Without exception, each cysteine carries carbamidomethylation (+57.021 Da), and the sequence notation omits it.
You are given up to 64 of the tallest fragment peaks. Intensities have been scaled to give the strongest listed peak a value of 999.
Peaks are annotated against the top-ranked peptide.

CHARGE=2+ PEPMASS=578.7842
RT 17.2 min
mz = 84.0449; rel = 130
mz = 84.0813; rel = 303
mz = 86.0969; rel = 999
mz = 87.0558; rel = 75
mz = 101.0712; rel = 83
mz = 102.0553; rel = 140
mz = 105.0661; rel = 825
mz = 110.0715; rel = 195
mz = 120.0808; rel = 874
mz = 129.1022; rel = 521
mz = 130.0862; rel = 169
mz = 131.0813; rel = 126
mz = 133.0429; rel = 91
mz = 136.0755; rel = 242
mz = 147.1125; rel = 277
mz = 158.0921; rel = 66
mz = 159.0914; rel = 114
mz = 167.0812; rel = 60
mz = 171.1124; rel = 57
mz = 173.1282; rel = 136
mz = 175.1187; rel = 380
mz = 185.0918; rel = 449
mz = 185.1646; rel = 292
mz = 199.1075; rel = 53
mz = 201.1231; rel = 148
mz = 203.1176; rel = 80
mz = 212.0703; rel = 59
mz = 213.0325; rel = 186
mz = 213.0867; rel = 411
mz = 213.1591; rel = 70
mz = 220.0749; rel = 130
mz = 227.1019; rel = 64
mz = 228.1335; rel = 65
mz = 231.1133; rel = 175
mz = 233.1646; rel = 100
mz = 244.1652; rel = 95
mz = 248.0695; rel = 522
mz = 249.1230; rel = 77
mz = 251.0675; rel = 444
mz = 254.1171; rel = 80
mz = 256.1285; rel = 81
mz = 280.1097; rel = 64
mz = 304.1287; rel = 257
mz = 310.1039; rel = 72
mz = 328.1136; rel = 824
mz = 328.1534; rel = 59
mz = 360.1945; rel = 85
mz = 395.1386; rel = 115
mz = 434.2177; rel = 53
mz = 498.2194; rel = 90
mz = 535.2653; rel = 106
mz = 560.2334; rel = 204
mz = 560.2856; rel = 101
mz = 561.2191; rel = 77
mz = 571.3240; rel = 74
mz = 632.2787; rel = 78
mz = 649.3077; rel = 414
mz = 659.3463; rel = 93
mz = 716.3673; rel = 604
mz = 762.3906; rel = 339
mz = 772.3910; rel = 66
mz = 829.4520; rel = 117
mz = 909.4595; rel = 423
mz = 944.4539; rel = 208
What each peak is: 175.1187 y1+ +R, 360.1945 y3+ +AN, 659.3463 y6+ +VAE, 716.3673 y7+ +G, 829.4520 y8+ +I, 213.0867 b2+ +[+26.0157]-DA, 328.1136 b3+ +D, 498.2194 b5+ +IG, 158.0921 y1-NH3+, 310.1039 b3-H2O+, 185.0918 a2+, 228.1335 internal-GVA, 84.0449 Imm-E-H2O, 86.0969 Imm-L/I, 87.0558 Imm-N, 102.0553 Imm-E
Call: [+26.0157]-DADIGVAEANR, probability 0.80 or anything else, probability 0.20
Precursor neutral mass: 1155.554 Da

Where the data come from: The peptides come from proteins digested with trypsin. Instrument used: Q Exactive. Fragmentation used: HCD.